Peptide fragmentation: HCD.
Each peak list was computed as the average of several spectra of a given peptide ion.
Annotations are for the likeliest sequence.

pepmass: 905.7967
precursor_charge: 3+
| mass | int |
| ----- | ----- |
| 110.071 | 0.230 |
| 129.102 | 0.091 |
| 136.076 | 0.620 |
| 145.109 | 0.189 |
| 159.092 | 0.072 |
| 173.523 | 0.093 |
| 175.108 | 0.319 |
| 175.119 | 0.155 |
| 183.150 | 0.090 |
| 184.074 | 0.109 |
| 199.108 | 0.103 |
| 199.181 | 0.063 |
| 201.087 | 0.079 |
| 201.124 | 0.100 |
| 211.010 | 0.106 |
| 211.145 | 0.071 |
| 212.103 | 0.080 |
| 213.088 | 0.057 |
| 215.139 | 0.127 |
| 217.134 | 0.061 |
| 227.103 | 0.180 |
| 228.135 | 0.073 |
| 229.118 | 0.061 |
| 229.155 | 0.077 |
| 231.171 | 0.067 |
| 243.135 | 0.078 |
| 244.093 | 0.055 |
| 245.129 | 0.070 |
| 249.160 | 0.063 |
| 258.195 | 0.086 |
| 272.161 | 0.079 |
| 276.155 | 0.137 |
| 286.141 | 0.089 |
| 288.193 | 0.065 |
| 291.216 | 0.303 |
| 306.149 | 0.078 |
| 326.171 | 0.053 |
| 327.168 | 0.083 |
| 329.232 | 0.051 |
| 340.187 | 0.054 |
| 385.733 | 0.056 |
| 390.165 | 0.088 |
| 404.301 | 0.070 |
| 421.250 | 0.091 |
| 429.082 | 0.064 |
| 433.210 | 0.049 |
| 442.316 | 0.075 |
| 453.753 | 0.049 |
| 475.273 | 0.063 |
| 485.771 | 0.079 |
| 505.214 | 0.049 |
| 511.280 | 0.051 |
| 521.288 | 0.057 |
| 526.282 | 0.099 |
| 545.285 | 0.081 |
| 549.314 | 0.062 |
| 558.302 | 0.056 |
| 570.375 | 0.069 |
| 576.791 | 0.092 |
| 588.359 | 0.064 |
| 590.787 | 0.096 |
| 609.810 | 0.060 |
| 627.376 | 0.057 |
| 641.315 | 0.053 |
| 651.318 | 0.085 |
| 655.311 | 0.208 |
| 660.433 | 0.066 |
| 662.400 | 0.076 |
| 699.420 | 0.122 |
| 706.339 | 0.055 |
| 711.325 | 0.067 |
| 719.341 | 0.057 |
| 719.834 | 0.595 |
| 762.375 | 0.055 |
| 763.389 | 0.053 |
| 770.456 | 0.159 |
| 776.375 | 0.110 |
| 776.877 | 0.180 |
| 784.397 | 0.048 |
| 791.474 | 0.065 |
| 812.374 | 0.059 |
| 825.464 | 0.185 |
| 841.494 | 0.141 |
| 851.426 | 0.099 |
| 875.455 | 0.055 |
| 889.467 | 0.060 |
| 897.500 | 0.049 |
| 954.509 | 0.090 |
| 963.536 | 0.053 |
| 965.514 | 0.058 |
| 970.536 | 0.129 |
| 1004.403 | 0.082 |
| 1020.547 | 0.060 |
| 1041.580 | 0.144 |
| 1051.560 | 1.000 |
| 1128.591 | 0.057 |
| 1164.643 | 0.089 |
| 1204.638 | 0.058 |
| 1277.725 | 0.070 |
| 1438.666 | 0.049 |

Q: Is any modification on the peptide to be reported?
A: Yes, the following: an iTRAQ 4-plex tag on the N-terminus and carbamidomethylation on C8.

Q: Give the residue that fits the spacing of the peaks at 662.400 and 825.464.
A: Measured gap 163.064 versus residue mass 163.063: a match to tyrosine (Y).

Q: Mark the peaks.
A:
Y immonium 136.076
cleaved tag 145.109
y(1)+ 175.119
internal IPE 340.187
internal PEY 390.165
b(6)++ 453.753
y(8)++ 526.282
y(4)+ 549.314
b(8)++ 590.787
b(9)++ 655.311
b(4)+ 660.433
y(5)+ 662.400
b(10)-NH3++ 711.325
b(10)++ 719.834
b(11)++ 776.375
b(11)++ isotope 776.877
b(5)+ 791.474
y(6)+ 825.464
b(6)-NH3+ 889.467
y(7)+ 954.509
b(7)+ 1020.547
y(8)+ 1051.560
y(9)+ 1164.643
y(10)+ 1277.725
b(10)+ 1438.666

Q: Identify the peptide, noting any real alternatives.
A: (+144.10)-RVFIMDNC(+57.02)EELIPEYLNFIR - 99%

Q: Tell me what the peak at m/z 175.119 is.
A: You are looking at y(1)+ at m/z 175.119, which corresponds to the last residue (R), charge 1+.